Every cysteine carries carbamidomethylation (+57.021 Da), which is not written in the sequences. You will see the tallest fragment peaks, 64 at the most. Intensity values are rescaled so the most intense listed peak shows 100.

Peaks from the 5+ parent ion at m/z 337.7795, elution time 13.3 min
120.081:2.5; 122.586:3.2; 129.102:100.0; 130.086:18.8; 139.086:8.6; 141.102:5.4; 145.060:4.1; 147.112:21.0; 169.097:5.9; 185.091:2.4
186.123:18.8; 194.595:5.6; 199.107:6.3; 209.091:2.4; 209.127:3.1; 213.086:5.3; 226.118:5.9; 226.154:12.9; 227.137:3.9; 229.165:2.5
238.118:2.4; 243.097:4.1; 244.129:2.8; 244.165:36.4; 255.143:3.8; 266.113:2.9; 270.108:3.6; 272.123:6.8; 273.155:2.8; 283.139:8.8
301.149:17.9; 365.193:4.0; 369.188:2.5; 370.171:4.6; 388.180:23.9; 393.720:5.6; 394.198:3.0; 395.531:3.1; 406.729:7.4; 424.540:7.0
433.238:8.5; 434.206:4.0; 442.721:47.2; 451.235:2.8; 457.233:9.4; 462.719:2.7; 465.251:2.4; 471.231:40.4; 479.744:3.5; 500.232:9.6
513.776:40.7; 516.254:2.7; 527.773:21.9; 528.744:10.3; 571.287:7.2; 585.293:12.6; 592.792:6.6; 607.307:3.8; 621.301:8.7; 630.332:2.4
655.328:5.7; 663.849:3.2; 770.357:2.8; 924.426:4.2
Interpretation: SGKDPDRFRPDGLPK [0.90]
Share of listed intensity explained: 44%; Cleavages seen: 6 of 14; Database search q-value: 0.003; From protein: Serum amyloid A-4 protein (SAA4, P35542); Order not fixed by the main ion series: S1-G2, P5-D11, G12-L13
Ion assignments: 147.112 y1 | 244.165 y2 | 122.586 y2²⁺ | 433.238 y11³⁺ | 145.060 b2 | 273.155 b3 | 388.180 b4 | 194.595 b4²⁺ | 424.540 b11³⁺ | 129.102 y1-H2O | 130.086 y1-NH3 | 226.154 y2-H2O | 227.137 y2-NH3 | 255.143 b3-H2O | 370.171 b4-H2O | 270.108 internal PDG | 301.149 internal GKD | 369.188 internal PDR | 516.254 internal PDRF | 120.081 immonium F

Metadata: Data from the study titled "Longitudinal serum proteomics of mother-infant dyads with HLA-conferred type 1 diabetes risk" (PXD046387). Derived from Homo sapiens. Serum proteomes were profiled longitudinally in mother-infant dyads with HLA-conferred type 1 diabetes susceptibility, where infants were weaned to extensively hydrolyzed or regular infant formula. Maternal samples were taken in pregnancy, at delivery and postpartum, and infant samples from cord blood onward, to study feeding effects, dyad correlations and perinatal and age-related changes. Sample details: material: serum; clinical group: HLA-conferred type 1 diabetes risk; time: time of delivery. The digestion used trypsin. Instrument used: Q Exactive HF. Fragmentation used: HCD.